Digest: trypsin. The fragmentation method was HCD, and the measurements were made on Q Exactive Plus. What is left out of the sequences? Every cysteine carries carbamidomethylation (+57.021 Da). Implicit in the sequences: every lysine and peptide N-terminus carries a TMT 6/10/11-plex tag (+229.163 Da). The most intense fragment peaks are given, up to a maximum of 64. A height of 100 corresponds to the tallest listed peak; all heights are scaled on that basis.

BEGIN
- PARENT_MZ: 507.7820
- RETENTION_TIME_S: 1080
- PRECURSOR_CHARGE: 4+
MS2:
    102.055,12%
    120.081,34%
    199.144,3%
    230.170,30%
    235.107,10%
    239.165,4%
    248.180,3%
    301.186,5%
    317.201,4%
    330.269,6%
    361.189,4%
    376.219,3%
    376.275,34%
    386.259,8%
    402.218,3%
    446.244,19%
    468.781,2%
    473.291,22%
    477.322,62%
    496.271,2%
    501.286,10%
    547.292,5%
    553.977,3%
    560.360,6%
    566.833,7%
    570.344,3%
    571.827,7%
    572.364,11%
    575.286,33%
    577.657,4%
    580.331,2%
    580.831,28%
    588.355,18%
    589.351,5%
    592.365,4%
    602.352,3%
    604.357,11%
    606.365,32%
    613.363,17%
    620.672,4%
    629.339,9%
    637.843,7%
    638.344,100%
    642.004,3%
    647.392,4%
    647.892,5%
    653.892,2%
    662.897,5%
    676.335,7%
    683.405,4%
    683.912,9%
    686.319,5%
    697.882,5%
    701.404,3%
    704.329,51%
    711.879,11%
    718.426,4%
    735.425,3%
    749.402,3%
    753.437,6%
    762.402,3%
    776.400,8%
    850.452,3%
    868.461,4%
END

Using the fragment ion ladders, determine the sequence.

Precursor m/z = 507.7820, charge = 4+, neutral mass = 2027.099 Da.

For the y series, read from the C-terminus and start from water plus a proton (19.018):
y1 376.275: +357.257 = K(+229.16)
y2 477.322: +101.047 = T
y3 606.365: +129.043 = E
y4 753.437: +147.072 = F
y5 868.461: +115.024 = D
Subtracting the last y ion from MH+: 1159.65 = an unresolved gap

With a proton (1.007) as the starting point, the b ladder from the N-terminus reads:
b1 317.201: +316.194 = S with the terminal +229.16
b2 446.244: +129.043 = E
b3 575.286: +129.042 = E
b4 704.329: +129.043 = E

The complement of y 868.461 lies 456.32 from b 704.329: a gap that could be K(+229.16) + V

Sequence with mass gaps: SEEE<456.32>DFETK.

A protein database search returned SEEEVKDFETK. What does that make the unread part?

456.32: VK(+229.16), 456.326 by calculation
Whole peptide: calculated 2027.103 Da, measured 2027.099.

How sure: 0.99
Assignments: y1 376.275; y2 477.322; y2^2+ 239.165; y3 606.365; y4 753.437; y5 868.461; y6^2+ 613.363; y7^2+ 662.897; b1 317.201; b2 446.244; b3 575.286; b4 704.329; b6^2+ 580.831; b7^2+ 638.344; b8^2+ 711.879; b9^2+ 776.400; y3-18 588.355; y4-18 735.425; y5-18 850.452; y6-18^2+ 604.357; y7-18^2+ 653.892; b4-18 686.319; b6-18^2+ 571.827; b7-18^2+ 629.339; a3 547.292; a4 676.335; internal-KD 473.291; internal-VKD 572.364; internal-EVKD 701.404; internal-KDFE 749.402; Imm-E 102.055; Imm-F 120.081; tag ion 230.170